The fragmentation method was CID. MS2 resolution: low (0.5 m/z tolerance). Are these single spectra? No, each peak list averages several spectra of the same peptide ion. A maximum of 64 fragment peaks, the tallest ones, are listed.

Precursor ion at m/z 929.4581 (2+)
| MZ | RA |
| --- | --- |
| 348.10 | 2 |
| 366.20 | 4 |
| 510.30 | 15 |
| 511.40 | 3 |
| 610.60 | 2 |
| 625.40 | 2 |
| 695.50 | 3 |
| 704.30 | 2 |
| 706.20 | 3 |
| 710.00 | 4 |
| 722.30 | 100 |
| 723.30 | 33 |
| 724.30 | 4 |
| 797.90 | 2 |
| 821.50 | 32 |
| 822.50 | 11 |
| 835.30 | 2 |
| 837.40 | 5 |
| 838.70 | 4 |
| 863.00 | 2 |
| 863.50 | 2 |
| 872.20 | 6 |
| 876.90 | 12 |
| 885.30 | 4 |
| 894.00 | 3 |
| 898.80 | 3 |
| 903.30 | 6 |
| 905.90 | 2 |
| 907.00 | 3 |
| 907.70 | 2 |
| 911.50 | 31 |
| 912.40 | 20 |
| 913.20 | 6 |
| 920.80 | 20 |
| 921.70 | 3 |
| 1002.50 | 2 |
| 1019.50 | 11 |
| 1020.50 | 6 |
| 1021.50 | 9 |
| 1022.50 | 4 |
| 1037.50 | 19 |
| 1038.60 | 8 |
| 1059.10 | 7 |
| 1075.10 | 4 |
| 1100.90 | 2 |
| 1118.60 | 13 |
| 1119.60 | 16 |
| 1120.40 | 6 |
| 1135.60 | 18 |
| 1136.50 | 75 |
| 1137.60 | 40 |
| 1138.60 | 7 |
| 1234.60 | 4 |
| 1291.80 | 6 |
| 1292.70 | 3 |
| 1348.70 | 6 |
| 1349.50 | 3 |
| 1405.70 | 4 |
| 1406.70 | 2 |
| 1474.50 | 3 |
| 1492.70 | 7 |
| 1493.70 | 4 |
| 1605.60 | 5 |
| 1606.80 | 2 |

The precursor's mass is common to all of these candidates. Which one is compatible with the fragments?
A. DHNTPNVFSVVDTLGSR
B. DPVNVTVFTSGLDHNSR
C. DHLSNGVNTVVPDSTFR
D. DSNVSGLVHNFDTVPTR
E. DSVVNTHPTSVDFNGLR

C, that is, DHLSNGVNTVVPDSTFR. Matched b and y ion counts: 3 for A, 3 for B, 18 for C, 3 for D and 4 for E.

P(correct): 0.99
Peak annotations: y4 510.30, y5 625.40, y6 722.30, y7 821.50, y9 1021.50, y10 1135.60, y11 1234.60, y12 1291.80, y13 1405.70, y14 1492.70, b3 366.20, b8 837.40, b10 1037.50, b11 1136.50, b13 1348.70, y6-18 704.30, b3-18 348.10, b10-18 1019.50, b11-18 1118.60, b11-17 1119.60, prec-18^2+ 920.80, y7 iso1 822.50, y9 iso1 1022.50, b10 iso1 1038.60, b11-17 iso1 1120.40, b11 iso1 1137.60, y12 iso1 1292.70, b13 iso1 1349.50, y13 iso1 1406.70, y14 iso1 1493.70